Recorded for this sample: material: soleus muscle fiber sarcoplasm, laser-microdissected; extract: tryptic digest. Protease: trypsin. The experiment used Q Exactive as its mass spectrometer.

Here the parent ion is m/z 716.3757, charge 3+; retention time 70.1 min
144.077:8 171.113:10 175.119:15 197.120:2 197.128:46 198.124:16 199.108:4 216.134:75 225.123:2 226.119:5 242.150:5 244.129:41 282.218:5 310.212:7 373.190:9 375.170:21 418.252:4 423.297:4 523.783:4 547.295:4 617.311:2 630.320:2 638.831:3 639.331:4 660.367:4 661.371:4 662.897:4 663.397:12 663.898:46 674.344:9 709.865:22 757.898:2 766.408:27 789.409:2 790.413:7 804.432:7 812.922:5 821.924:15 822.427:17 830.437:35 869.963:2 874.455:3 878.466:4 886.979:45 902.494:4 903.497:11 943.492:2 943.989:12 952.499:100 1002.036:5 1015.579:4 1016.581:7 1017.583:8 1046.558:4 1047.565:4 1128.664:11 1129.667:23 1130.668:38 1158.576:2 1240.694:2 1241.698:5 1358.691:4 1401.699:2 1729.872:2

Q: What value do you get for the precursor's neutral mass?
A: First m/z − 1.00728, then × 3: 2146.105 Da.

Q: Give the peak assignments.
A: 175.119 y1 | 418.252 y3 | 547.295 y4 | 804.432 y6 | 1046.558 y8 | 523.783 y8 2+ | 638.831 y10 2+ | 674.344 y11 2+ | 709.865 y12 2+ | 766.408 y13 2+ | 830.437 y14 2+ | 886.979 y15 2+ | 952.499 y16 2+ | 1002.036 y17 2+ | 244.129 b2 | 375.170 b3 | 1729.872 b15 | 1158.576 y9-NH3 | 630.320 y10-NH3 2+ | 1401.699 y12-NH3 | 757.898 y13-NH3 2+ | 821.924 y14-NH3 2+ | 878.466 y15-NH3 2+ | 943.492 y16-H2O 2+ | 943.989 y16-NH3 2+ | 226.119 b2-H2O | 216.134 a2 | 242.150 LQ internal | 373.190 MLQ internal | 639.331 y10 2+ iso1 | 822.427 y14-NH3 2+ iso1 | 1047.565 y8 iso1

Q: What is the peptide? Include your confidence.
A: {"[+57.0215]-SVMLQIAATELEKEESRR": 0.85}

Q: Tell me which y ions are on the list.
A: y1, y3, y4, y6, y8, y10, y11, y12, y13, y14, y15, y16 and y17.